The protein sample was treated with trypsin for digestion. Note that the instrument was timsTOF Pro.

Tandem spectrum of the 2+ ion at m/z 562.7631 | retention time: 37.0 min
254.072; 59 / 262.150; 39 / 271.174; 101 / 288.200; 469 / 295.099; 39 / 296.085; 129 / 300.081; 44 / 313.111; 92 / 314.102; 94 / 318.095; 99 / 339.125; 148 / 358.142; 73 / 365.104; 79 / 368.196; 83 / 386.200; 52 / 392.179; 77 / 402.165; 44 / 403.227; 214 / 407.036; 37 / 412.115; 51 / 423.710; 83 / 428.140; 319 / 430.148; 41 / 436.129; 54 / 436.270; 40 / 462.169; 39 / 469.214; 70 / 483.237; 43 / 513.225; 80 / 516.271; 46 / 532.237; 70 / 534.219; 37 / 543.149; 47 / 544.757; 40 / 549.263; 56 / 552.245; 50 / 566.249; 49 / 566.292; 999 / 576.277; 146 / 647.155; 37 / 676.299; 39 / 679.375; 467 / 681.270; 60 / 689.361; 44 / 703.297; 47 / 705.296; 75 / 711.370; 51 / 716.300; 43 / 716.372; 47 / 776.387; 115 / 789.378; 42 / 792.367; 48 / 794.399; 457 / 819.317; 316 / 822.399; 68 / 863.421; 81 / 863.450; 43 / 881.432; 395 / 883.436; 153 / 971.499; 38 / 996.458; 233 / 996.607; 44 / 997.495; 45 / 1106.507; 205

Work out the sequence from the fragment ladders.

The precursor appears at m/z 562.7631 with charge 2+; its neutral mass is 1123.512 Da.

y series from the C-terminal end, starting value H2O + H+ (19.018):
y2 288.200: +269.182 = possibly L/I + R
y3 403.227: +115.027 = D
y4 566.292: +163.065 = Y
y5 679.375: +113.083 = L/I
y6 794.399: +115.024 = D
y7 881.432: +87.033 = S
y8 996.458: +115.026 = D
Interval from the last y ion to the full peptide (MH+): 128.06 = Q

So far the sequence reads QDSDLYD{269.182}, with masses in place of the unread parts. L stands for leucine or isoleucine, which have the same mass.

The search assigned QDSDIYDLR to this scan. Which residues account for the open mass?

269.182 Da is LR, whose residues add up to 269.185.
The peptide's calculated mass is 1123.515 Da.

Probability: 99%
Peak identities: {"y4+": 566.292, "y2+": 288.200, "y5+": 679.375, "y6+": 794.399, "y7+": 881.432, "b4-H2O+": 428.140, "b7-H2O+": 819.317, "y8+": 996.458, "y3+": 403.227, "y6-H2O+": 776.387, "y2-NH3+": 271.174, "b3-H2O+": 313.111, "y7-H2O+": 863.421, "int(DIY)": 392.179, "y4-NH3+": 549.263, "y3-NH3+": 386.200}